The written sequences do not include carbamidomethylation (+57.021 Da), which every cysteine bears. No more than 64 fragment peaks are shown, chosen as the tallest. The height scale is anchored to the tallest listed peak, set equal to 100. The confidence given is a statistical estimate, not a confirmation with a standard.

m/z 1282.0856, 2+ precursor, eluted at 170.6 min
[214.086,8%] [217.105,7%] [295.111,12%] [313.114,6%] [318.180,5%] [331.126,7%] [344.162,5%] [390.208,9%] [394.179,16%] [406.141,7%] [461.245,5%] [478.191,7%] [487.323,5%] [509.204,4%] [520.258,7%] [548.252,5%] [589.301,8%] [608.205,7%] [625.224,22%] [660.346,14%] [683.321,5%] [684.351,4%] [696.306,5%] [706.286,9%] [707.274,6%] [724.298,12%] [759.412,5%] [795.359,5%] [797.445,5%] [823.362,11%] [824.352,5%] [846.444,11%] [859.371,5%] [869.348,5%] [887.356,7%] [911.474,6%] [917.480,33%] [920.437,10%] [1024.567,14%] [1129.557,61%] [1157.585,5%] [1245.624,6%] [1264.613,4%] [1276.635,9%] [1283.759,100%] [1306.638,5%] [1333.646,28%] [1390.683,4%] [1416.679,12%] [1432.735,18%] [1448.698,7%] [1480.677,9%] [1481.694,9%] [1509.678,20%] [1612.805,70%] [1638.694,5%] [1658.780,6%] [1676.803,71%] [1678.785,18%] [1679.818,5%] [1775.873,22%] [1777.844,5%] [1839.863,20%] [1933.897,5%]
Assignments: 390.21 y3 +SQR, 461.25 y4 +A, 589.30 y5 +Q, 660.35 y6 +A, 759.41 y7 +V, 846.44 y8 +S, 917.48 y9 +A, 1129.56 y11 +PD, 1276.64 y12 +F, 1333.65 y13 +G, 1480.68 y14 +M[+15.9949], 1676.80 y16 +PV, 1839.86 y17 +Y, 920.44 y17++, 331.13 b3 +DSQ, 478.19 b4 +F, 625.22 b5 +M[+15.9949], 724.30 b6 +V, 887.36 b7 +Y, 1416.68 y14-CH4SO, 1612.81 y16-CH4SO, 1658.78 y16-H2O, 1775.87 y17-CH4SO, 313.11 b3-H2O, 608.21 b5-NH3, 706.29 b6-H2O, 707.27 b6-NH3, 823.36 b7-CH4SO, 869.35 b7-H2O, 696.31 a6, 295.11 int. FM[+15.9949], 344.16 int. PVM[+15.9949], 394.18 int. FM[+15.9949]V, 548.25 int. PVM[+15.9949]GF
ID: DSQFM[+15.9949]VYPVM[+15.9949]GFPDASVAQASQR
ID confidence: 99%
Could also be: none close
Monoisotopic mass: 2562.1519 Da
Error: +1.8 ppm
Share of listed intensity explained: 64%

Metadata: Organism: Danio rerio. Sample conditions: material: whole brain homogenate. For digestion, trypsin was used. Which instrument? Q Exactive.